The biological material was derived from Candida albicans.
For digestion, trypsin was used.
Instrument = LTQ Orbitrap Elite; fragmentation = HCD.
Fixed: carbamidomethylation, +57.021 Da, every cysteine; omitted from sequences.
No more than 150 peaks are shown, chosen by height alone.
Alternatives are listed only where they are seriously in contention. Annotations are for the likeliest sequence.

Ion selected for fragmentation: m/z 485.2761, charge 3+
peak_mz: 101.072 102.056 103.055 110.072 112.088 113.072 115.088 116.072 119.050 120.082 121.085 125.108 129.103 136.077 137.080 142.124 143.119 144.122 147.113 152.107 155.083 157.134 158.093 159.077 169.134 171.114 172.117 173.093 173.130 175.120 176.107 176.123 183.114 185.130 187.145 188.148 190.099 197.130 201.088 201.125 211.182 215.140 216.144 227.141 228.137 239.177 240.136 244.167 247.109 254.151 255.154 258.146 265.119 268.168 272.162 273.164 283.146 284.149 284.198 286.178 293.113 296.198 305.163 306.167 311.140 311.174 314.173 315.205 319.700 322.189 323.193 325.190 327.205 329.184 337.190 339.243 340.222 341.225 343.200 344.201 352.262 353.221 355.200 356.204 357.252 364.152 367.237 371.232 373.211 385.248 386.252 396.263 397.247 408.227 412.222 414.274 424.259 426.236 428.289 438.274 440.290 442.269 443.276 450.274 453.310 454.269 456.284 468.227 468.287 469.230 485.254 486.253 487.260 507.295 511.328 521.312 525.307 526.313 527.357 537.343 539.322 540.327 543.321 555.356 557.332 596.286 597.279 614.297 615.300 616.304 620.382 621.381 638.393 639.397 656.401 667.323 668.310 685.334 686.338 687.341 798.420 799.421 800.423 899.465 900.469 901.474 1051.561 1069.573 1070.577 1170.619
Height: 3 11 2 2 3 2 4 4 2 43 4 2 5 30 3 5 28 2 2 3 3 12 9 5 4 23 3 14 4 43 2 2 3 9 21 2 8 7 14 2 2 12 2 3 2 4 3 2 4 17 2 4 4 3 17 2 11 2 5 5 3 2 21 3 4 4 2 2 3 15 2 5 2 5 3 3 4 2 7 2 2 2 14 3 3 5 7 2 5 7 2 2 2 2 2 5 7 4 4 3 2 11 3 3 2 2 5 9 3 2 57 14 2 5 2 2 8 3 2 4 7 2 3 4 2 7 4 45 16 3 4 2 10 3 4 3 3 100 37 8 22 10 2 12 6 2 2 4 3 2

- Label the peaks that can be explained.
  * 102.056 = imm E
* 112.088 = imm R-NH3
* 120.082 = imm F
* 121.085 = imm F iso1
* 136.077 = imm Y
* 137.080 = imm Y iso1
* 143.119 = a2
* 144.122 = a2 iso1
* 157.134 = int(AL-CO)
* 158.093 = y1-NH3
* 159.077 = int(TG)
* 171.114 = b2
* 172.117 = b2 iso1
* 173.093 = int(AE-CO)
* 175.120 = y1
* 176.123 = y1 iso1
* 185.130 = int(AL)
* 187.145 = int(LT-CO)
* 188.148 = int(LT-CO) iso1
* 197.130 = int(LT-H2O)
* 201.088 = int(AE)
* 215.140 = int(LT)
* 216.144 = int(LT) iso1
* 254.151 = int(LTG-H2O)
* 255.154 = int(LTG-H2O) iso1
* 265.119 = int(EY-CO)
* 268.168 = int(ALT-H2O)
* 272.162 = int(LTG)
* 273.164 = int(LTG) iso1
* 283.146 = int(YF-CO)
* 284.149 = int(YF-CO) iso1
* 284.198 = b3
* 286.178 = int(ALT)
* 293.113 = int(EY)
* 305.163 = y2-NH3
* 306.167 = y2-NH3 iso1
* 311.140 = int(YF)
* 314.173 = int(IAE)
* 322.189 = y2
* 323.193 = y2 iso1
* 343.200 = int(ALTG)
* 344.201 = int(ALTG) iso1
* 357.252 = a4
* 364.152 = int(AEY)
* 367.237 = b4-H2O
* 373.211 = int(TGLT)
* 385.248 = b4
* 386.252 = b4 iso1
* 414.274 = a5
* 424.259 = b5-H2O
* 442.269 = b5
* 443.276 = b5 iso1
* 468.227 = y3-NH3
* 469.230 = y3-NH3 iso1
* 527.357 = a6
* 537.343 = b6-H2O
* 555.356 = b6
* 596.286 = y4-H2O
* 614.297 = y4
* 615.300 = y4 iso1
* 616.304 = y4 iso2
* 638.393 = b7-H2O
* 639.397 = b7-H2O iso1
* 656.401 = b7
* 667.323 = y5-H2O
* 668.310 = y5-NH3
* 685.334 = y5
* 686.338 = y5 iso1
* 687.341 = y5 iso2
* 798.420 = y6
* 799.421 = y6 iso1
* 800.423 = y6 iso2
* 899.465 = y7
* 900.469 = y7 iso1
* 901.474 = y7 iso2
* 1051.561 = y9-H2O
* 1069.573 = y9
* 1070.577 = y9 iso1
* 1170.619 = y10

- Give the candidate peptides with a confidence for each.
  VALTGLTIAEYFR
P(correct): 0.99

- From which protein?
  ATP synthase subunit beta (ATP2, A0A1D8PKZ9), residues 258 to 270.

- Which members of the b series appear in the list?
  b2, b3, b4, b5, b6 and b7.